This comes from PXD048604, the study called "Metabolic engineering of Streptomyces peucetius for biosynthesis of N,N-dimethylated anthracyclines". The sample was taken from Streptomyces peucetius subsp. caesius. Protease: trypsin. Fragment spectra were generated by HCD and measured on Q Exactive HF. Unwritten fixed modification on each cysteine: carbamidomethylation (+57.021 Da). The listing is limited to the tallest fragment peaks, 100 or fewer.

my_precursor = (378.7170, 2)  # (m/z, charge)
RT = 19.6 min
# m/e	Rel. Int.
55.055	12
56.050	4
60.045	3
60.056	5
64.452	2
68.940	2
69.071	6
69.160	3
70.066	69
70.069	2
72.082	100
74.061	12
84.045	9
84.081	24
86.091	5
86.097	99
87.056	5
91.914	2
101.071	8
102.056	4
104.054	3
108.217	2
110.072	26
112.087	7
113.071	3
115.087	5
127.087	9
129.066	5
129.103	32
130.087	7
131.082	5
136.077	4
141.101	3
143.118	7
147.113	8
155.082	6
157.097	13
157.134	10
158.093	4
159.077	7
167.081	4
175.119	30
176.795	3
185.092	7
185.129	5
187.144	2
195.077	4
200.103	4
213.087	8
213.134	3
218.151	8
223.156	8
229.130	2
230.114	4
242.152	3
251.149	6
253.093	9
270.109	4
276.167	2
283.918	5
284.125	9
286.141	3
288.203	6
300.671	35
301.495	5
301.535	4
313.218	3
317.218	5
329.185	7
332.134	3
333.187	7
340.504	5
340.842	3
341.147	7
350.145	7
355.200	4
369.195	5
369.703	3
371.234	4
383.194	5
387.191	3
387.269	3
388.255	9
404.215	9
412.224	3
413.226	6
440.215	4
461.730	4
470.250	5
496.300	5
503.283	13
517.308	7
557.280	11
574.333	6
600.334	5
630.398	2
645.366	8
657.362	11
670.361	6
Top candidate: VGPDAVAK (confidence 99%)
Cleavages seen: 7 of 7
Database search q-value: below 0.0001
Source protein: Glucose-6-phosphate isomerase (pgi, A0ABY6IHD2)
Protein positions: 234-241
Measured neutral mass: 755.419 Da
Fragment ions: 72.082 [V immonium]; 70.066 [P immonium]; 300.671 [y6++]; 129.103 [a2]; 84.081 [K-NH3 immonium]; 503.283 [y5]; 157.097 [b2]; 657.362 [y7]; 388.255 [y4]; 284.125 [internal-PDA]; 218.151 [y2]; 147.113 [y1]; 130.087 [y1-NH3]; 341.147 [internal-GPDA]; 329.185 [y7++]; 600.334 [y6]; 383.194 [internal-PDAV]; 317.218 [y3]; 371.234 [y4-NH3]; 270.109 [internal-GPD]; 440.215 [b5]; 242.152 [internal-AVA]; 286.141 [internal-DAV]